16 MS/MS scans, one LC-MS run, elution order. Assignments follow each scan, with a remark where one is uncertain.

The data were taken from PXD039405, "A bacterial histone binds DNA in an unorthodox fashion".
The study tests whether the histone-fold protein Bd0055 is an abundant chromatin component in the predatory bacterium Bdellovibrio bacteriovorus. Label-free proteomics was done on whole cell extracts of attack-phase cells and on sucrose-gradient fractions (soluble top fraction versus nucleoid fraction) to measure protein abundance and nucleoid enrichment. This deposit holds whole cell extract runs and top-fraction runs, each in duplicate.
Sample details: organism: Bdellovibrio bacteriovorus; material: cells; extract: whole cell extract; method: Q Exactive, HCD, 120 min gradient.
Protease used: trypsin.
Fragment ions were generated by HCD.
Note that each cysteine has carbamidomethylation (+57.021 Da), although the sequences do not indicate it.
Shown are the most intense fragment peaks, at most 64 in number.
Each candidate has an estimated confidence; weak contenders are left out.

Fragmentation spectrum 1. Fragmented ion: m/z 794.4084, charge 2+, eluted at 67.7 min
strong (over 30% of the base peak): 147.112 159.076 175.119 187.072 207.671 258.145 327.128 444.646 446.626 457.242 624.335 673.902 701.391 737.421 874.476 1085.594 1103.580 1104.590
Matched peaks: 147.112 is y1 +K; 624.335 is y6; 737.421 is y7 +I; 874.476 is y8 +H; 1103.580 is y10 +TQ; 701.391 is y14++; 187.072 is b2 +GE; 1085.594 is y10-H2O; 159.076 is a2; 1104.590 is y10 13C
Interpretation: GEAGGITQHIGAYSVK - probable

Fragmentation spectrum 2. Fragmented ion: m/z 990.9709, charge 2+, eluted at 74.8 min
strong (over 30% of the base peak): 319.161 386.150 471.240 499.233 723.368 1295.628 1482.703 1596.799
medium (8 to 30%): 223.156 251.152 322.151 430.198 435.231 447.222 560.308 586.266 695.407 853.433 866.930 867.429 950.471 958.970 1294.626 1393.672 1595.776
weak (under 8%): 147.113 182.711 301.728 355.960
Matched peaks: 147.113 is y1 +K; 319.161 is y3 +GD; 447.222 is y4 +Q; 560.308 is y5 +L; 723.368 is y6 +Y; 1294.626 is y13; 1482.703 is y15 +ST; 866.930 is y17++ +HI; 386.150 is b3 +M[+15.9949]TH; 499.233 is b4 +I; 586.266 is b5 +S; 430.198 is y4-NH3; 322.151 is b3-CH4SO; 471.240 is a4; 958.970 is p-CH4SO++; 223.156 is HI-CO internal; 251.152 is HI internal; 867.429 is y17++ 13C
Interpretation: M[+15.9949]THISTGGGASLEYLQGDK - secure

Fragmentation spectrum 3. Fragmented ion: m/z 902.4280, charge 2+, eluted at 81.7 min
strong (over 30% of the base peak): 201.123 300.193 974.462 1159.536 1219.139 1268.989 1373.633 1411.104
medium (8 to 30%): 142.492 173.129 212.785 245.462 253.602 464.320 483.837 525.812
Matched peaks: 1373.633 is y14; 201.123 is b2 +SI; 300.193 is b3 +V; 173.129 is a2
Interpretation: SIVMTEDGPEAQADAAAK - uncertain

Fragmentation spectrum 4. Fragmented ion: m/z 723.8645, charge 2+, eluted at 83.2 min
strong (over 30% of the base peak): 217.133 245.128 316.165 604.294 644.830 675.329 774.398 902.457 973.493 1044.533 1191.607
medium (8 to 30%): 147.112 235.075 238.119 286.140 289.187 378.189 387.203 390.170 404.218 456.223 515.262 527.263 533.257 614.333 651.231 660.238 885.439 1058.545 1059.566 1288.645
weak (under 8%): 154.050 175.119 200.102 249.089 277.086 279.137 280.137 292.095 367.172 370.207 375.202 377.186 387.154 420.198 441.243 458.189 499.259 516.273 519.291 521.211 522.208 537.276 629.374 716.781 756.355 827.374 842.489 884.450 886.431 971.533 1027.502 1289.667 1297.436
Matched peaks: 147.112 is y1 +K; 289.187 is y3 +AA; 404.218 is y4 +D; 533.257 is y5 +E; 604.294 is y6 +A; 675.329 is y7 +A; 774.398 is y8 +V; 902.457 is y9 +Q; 973.493 is y10 +A; 1044.533 is y11 +A; 1191.607 is y12 +F; 1288.645 is y13 +P; 644.830 is y13++; 884.450 is y9-H2O; 885.439 is y9-NH3; 1027.502 is y11-NH3; 238.119 is b3-H2O; 456.223 is b5-H2O; 527.263 is b6-H2O; 200.102 is AQ internal; 217.133 is PF-CO internal; 245.128 is PF internal; 316.165 is PFA internal; 370.207 is AAQV internal; 387.154 is AAED internal; 387.203 is PFAA internal; 515.262 is PFAAQ internal; 614.333 is PFAAQV internal
Interpretation: GTPFAAQVAAEDAAK - secure

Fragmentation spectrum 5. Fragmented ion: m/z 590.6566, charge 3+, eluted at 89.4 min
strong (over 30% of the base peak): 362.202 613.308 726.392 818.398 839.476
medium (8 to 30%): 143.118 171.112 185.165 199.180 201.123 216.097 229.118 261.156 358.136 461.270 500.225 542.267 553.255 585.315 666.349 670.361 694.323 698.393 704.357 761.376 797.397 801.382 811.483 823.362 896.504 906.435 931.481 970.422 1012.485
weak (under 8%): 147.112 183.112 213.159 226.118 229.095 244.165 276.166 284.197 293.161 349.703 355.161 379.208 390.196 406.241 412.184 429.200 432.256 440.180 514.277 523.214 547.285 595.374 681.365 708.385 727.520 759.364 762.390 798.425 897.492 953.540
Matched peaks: 147.112 is y1 +K; 261.156 is y2 +N; 362.202 is y3 +T; 461.270 is y4 +V; 704.357 is y6 +NE; 761.376 is y7 +G; 818.398 is y8 +G; 931.481 is y9 +L; 171.112 is b2 +LG; 379.208 is b4 +AH; 542.267 is b5 +Y; 613.308 is b6 +A; 726.392 is b7 +L; 839.476 is b8 +I; 514.277 is y10-NH3++; 708.385 is b7-H2O; 143.118 is a2; 585.315 is a6; 698.393 is a7; 811.483 is a8; 183.112 is VT-H2O internal; 201.123 is VT internal; 216.097 is TN internal; 229.118 is EV internal; 284.197 is ILG internal; 358.136 is GGNE internal
Interpretation: LGAHYALILGGNEVTNK - uncertain or IGAHYALILGGNEVTNK - uncertain
The I/L forms fit the peaks equally well.

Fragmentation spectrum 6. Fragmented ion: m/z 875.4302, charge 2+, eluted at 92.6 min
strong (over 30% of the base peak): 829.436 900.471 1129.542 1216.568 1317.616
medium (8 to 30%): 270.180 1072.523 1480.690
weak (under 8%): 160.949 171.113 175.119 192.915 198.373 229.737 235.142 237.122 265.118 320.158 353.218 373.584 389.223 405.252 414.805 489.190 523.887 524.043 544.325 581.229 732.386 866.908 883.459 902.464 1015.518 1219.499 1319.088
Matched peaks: 175.119 is y1 +R; 544.325 is y5; 732.386 is y7 +GM; 829.436 is y8 +P; 900.471 is y9 +A; 1015.518 is y10 +D; 1072.523 is y11 +G; 1129.542 is y12 +G; 1216.568 is y13 +S; 1317.616 is y14 +T; 1480.690 is y15 +Y; 171.113 is b2 +IG; 270.180 is b3 +V; 883.459 is y9-NH3; 866.908 is p-NH3++; 237.122 is YT-CO internal; 265.118 is YT internal; 320.158 is GVY internal
Interpretation: IGVYTSGGDAPGMNAAIR - secure

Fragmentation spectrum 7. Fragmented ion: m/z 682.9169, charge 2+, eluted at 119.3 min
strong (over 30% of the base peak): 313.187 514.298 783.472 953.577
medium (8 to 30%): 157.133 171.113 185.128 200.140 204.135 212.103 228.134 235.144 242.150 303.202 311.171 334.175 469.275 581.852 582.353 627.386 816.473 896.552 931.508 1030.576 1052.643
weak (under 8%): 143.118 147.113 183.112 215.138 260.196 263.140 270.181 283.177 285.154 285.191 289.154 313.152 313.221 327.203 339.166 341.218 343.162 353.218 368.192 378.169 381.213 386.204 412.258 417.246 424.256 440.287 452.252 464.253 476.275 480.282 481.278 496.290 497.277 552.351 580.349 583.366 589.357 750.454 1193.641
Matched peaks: 147.113 is y1 +K; 204.135 is y2 +G; 303.202 is y3 +V; 417.246 is y4 +N; 514.298 is y5 +P; 627.386 is y6 +L; 783.472 is y8 +VG; 896.552 is y9 +I; 953.577 is y10 +G; 1052.643 is y11 +V; 185.128 is b2 +AL; 313.187 is b3 +Q; 412.258 is b4 +V; 469.275 is b5 +G; 452.252 is b5-NH3; 157.133 is a2; 285.191 is a3; 143.118 is GI-CO internal; 171.113 is GI internal; 200.140 is QV-CO internal; 212.103 is PN internal; 228.134 is QV internal; 242.150 is LQ internal; 270.181 is VGI internal; 285.154 is QVG internal; 311.171 is PNV internal; 327.203 is GIVG internal; 341.218 is LQV internal; 368.192 is PNVG internal; 424.256 is LPNV internal
Interpretation: ALQVGIVGLPNVGK - secure

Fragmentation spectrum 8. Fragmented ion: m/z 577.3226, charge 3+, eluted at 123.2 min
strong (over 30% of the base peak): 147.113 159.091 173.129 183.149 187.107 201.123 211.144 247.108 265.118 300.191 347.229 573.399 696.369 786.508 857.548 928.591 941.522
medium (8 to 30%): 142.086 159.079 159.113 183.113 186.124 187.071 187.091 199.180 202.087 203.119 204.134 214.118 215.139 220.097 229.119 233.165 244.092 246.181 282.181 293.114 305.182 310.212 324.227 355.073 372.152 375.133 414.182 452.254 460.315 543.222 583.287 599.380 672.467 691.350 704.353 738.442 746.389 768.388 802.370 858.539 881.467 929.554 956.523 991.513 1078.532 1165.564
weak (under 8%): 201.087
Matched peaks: 147.113 is y1 +K; 246.181 is y2 +V; 347.229 is y3 +T; 460.315 is y4 +L; 573.399 is y5 +L; 672.467 is y6 +V; 786.508 is y7 +N; 857.548 is y8 +A; 928.591 is y9 +A; 201.123 is b2 +IS; 300.191 is b3 +V; 802.370 is b8; 183.113 is b2-H2O; 282.181 is b3-H2O; 173.129 is a2; 244.092 is GGE internal; 372.152 is GGEQ internal; 375.133 is MGGE internal
Interpretation: ISVMGGEQAANVLLTVK - secure

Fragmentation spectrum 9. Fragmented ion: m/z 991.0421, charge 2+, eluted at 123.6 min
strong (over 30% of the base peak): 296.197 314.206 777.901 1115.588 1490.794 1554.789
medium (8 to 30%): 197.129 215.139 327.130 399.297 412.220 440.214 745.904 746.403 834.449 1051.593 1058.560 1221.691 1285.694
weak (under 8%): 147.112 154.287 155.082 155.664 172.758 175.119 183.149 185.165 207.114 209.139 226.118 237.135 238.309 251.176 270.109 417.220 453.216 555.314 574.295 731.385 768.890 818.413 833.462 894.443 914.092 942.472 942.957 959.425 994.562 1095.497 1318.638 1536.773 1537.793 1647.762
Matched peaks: 175.119 is y1 +R; 1058.560 is y9; 1115.588 is y10 +G; 1285.694 is y12 +GI; 1554.789 is y15 +PGD; 777.901 is y15++; 834.449 is y16++ +I; 215.139 is b2 +LT; 314.206 is b3 +V; 994.562 is y9-CH4SO; 1051.593 is y10-CH4SO; 1221.691 is y12-CH4SO; 1490.794 is y15-CH4SO; 1536.773 is y15-H2O; 745.904 is y15-CH4SO++; 768.890 is y15-H2O++; 197.129 is b2-H2O; 296.197 is b3-H2O; 155.082 is PG internal; 270.109 is PGD internal; 327.130 is PGDG internal; 440.214 is PGDGI internal; 746.403 is y15-CH4SO++ 13C
Interpretation: LTVIPGDGIGPEIM[+15.9949]AQVVR - probable

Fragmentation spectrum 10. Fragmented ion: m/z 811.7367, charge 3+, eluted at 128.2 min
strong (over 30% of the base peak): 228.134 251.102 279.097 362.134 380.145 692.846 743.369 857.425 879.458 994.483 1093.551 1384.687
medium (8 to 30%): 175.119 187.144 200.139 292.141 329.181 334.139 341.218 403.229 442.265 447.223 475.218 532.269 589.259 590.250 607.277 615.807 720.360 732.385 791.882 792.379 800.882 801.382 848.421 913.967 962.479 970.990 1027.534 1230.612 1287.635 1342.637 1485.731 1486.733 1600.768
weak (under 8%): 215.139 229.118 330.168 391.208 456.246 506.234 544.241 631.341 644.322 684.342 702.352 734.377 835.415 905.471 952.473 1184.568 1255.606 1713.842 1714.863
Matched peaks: 175.119 is y1 +R; 403.229 is y3 +VE; 532.269 is y4 +E; 631.341 is y5 +V; 732.385 is y6 +T; 879.458 is y7 +F; 994.483 is y8 +D; 1093.551 is y9 +V; 1230.612 is y10 +H; 615.807 is y10++; 1287.635 is y11 +G; 644.322 is y11++; 1384.687 is y12 +P; 692.846 is y12++; 1485.731 is y13 +T; 743.369 is y13++; 1600.768 is y14 +D; 800.882 is y14++; 1713.842 is y15 +I; 857.425 is y15++; 913.967 is y16++ +L; 970.990 is y17++ +N; 1027.534 is y18++ +I; 279.097 is b2 +DY; 380.145 is b3 +T; 607.277 is b5 +IN; 720.360 is b6 +L; 791.882 is y14-H2O++; 848.421 is y15-H2O++; 962.479 is y17-NH3++; 362.134 is b3-H2O; 475.218 is b4-H2O; 589.259 is b5-H2O; 590.250 is b5-NH3; 702.352 is b6-H2O; 251.102 is a2; 187.144 is TI-CO internal; 200.139 is IN-CO internal; 215.139 is TI internal; 228.134 is IN internal; 229.118 is ID internal; 292.141 is PGH internal; 329.181 is TIN internal; 330.168 is IDT internal; 341.218 is INL internal; 391.208 is PGHV internal; 442.265 is TINL internal; 456.246 is NLID internal; 506.234 is PGHVD internal; 792.379 is y14-H2O++ 13C; 801.382 is y14++ 13C; 1486.733 is y13 13C
Interpretation: DYTINLIDTPGHVDFTVEVER - secure
Probably mixed in: APISAMTSYIDDALR/2 at m/z 812.40, with 952.473 is y8; 1184.568 is y10; 1255.606 is y11; 1342.637 is y12

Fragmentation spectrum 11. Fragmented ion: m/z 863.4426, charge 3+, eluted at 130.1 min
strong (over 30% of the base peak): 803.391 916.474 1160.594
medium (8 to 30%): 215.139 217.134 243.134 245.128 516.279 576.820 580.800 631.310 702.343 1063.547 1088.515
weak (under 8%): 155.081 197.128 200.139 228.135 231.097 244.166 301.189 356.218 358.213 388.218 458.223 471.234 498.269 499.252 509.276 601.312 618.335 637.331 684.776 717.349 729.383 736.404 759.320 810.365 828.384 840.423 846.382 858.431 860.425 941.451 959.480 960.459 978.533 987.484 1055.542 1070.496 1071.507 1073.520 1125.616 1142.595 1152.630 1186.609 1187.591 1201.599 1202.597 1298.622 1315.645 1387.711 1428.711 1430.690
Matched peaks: 244.166 is y2 +PK; 301.189 is y3 +G; 388.218 is y4 +S; 516.279 is y5 +Q; 631.310 is y6 +D; 702.343 is y7 +A; 803.391 is y8 +T; 916.474 is y9 +I; 1063.547 is y10 +F; 1160.594 is y11 +P; 580.800 is y11++; 637.331 is y12++ +L; 1387.711 is y13 +N; 1073.520 is y20++; 243.134 is b2 +IE; 356.218 is b3 +L; 601.312 is b6 +SSA; 729.383 is b7 +Q; 858.431 is b8 +E; 959.480 is b9 +T; 1088.515 is b10 +E; 1201.599 is b11 +I; 1315.645 is b12 +N; 1428.711 is b13 +L; 498.269 is y5-H2O; 499.252 is y5-NH3; 1142.595 is y11-H2O; 840.423 is b8-H2O; 941.451 is b9-H2O; 1070.496 is b10-H2O; 1298.622 is b12-NH3; 215.139 is a2; 155.081 is GP internal; 200.139 is IN-CO internal; 217.134 is PF-CO internal; 228.135 is IN internal; 231.097 is ET internal; 245.128 is PF internal; 358.213 is LPF internal; 458.223 is TEIN internal; 1071.507 is b10-H2O 13C; 1202.597 is b11 13C
Interpretation: IELSSAQETEINLPFITADQSGPK - secure

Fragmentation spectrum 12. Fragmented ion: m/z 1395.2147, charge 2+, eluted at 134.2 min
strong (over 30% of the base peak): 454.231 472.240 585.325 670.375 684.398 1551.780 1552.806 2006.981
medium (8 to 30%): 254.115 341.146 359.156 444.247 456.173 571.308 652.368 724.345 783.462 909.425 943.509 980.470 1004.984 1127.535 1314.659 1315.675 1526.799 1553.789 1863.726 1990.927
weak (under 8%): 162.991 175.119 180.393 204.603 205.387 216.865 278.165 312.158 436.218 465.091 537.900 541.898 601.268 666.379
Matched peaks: 724.345 is y6; 909.425 is y8 +NA; 980.470 is y9 +A; 1127.535 is y10 +F; 1551.780 is y14; 2006.981 is y18; 670.375 is b7; 783.462 is b8 +I; 652.368 is b7-H2O; 341.146 is PEN internal; 359.156 is PSSS internal; 454.231 is IPEN internal; 456.173 is PEND internal; 472.240 is PSSSL internal; 585.325 is PSSSLI internal
Interpretation: VVPSSSLIPENDPTLLFANAGMNQFK - probable

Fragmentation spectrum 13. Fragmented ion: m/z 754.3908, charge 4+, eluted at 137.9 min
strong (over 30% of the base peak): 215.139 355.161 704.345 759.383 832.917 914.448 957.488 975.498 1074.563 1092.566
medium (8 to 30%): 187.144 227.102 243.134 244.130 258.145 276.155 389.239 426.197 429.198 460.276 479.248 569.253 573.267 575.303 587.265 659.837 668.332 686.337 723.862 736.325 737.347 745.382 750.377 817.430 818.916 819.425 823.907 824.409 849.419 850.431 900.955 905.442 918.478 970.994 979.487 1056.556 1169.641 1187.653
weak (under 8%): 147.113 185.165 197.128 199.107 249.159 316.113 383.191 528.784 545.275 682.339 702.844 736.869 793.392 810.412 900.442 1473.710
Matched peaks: 147.113 is y1 +K; 276.155 is y2 +E; 389.239 is y3 +I; 460.276 is y4 +A; 575.303 is y5 +D; 704.345 is y6 +E; 817.430 is y7 +I; 918.478 is y8 +T; 975.498 is y9 +G; 1074.563 is y10 +V; 1187.653 is y11 +L; 243.134 is b2 +EI; 979.487 is b9; 1092.566 is b10 +L; 659.837 is b12++ +PE; 723.862 is b13++ +Q; 759.383 is b14++ +A; 832.917 is b15++ +F; 914.448 is b16++ +Y; 970.994 is b17++ +L; 258.145 is y2-H2O; 686.337 is y6-H2O; 957.488 is y9-H2O; 479.248 is y9-H2O++; 1056.556 is y10-H2O; 528.784 is y10-H2O++; 1169.641 is y11-H2O; 750.377 is b14-H2O++; 823.907 is b15-H2O++; 824.409 is b15-NH3++; 905.442 is b16-H2O++; 215.139 is a2; 199.107 is PE-CO internal; 227.102 is PE internal; 316.113 is EDA internal; 355.161 is PEQ internal; 426.197 is PEQA internal; 429.198 is IEDA internal; 573.267 is PEQAF internal; 736.325 is PEQAFY internal
Interpretation: EILDGKHDALPEQAFYLVGTIEDAIEK - secure

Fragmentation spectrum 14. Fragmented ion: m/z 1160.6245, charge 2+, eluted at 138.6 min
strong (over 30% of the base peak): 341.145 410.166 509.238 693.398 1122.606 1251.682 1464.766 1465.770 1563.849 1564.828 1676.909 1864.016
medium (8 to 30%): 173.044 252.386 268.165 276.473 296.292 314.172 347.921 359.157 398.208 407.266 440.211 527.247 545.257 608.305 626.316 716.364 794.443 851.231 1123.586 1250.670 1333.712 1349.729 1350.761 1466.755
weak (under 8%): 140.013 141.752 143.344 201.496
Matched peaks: 407.266 is y3 +FLK; 693.398 is y6 +TNA; 794.443 is y7 +T; 1122.606 is y10 +NTL; 1250.670 is y11 +Q; 1349.729 is y12 +V; 1464.766 is y13 +D; 1563.849 is y14 +V; 1676.909 is y15 +L; 359.157 is b4; 545.257 is b6 +VS; 341.145 is b4-H2O; 440.211 is b5-H2O; 527.247 is b6-H2O; 626.316 is b7-H2O; 314.172 is VDV internal; 1465.770 is y13 13C
Interpretation: VDGSVSVLVDVQNTLTTNAFLK - secure

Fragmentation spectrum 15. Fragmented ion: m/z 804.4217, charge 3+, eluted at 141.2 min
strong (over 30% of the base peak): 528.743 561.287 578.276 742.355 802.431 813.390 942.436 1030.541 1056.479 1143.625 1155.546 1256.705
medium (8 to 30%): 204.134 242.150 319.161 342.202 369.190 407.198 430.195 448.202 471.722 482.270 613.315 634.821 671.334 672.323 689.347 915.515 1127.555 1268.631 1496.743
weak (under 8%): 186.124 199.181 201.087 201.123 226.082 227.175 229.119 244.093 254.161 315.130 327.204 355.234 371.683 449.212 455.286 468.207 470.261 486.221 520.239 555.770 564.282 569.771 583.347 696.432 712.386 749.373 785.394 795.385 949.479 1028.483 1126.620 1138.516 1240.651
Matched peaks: 204.134 is y2 +GK; 319.161 is y3 +D; 448.202 is y4 +E; 561.287 is y5 +L; 689.347 is y6 +Q; 802.431 is y7 +I; 915.515 is y8 +L; 1030.541 is y9 +D; 1143.625 is y10 +L; 1256.705 is y11 +L; 254.161 is b2 +RP; 369.190 is b3 +D; 482.270 is b4 +I; 613.315 is b5 +M; 742.355 is b6 +E; 371.683 is b6++; 813.390 is b7 +A; 407.198 is b7++; 942.436 is b8 +E; 471.722 is b8++; 1056.479 is b9 +N; 528.743 is b9++; 1155.546 is b10 +V; 578.276 is b10++; 1268.631 is b11 +L; 634.821 is b11++; 1496.743 is b13 +LD; 186.124 is y2-H2O; 430.195 is y4-H2O; 671.334 is y6-H2O; 672.323 is y6-NH3; 795.385 is b7-H2O; 1138.516 is b10-NH3; 785.394 is a7; 1028.483 is a9; 1127.555 is a10; 199.181 is LL-CO internal; 201.087 is EA internal; 201.123 is DI-CO internal; 226.082 is EN-H2O internal; 227.175 is LL internal; 229.119 is DI internal; 242.150 is IQ internal; 244.093 is EN internal; 315.130 is AEN internal; 327.204 is NVL internal; 342.202 is LLD internal; 355.234 is LIQ internal; 455.286 is LLDL internal; 470.261 is DLIQ internal; 486.221 is QLED internal
Interpretation: RPDIMEAENVLLDLIQLEDGK - secure

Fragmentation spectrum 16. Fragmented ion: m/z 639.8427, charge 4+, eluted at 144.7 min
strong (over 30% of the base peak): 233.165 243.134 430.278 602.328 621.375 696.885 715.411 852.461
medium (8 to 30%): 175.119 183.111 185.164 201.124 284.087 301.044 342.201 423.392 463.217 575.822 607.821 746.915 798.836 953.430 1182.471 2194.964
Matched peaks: 175.119 is y1 +R; 430.278 is y4 +GVV; 602.328 is y6 +GD; 715.411 is y7 +L; 575.822 is y11++; 696.885 is y13++ +LE; 463.217 is b4; 233.165 is a2; 183.111 is IS-H2O internal; 201.124 is IS internal; 243.134 is LE internal; 342.201 is VLE internal
Interpretation: FISDVEFNLVLEVAQHLGDGVVR - probable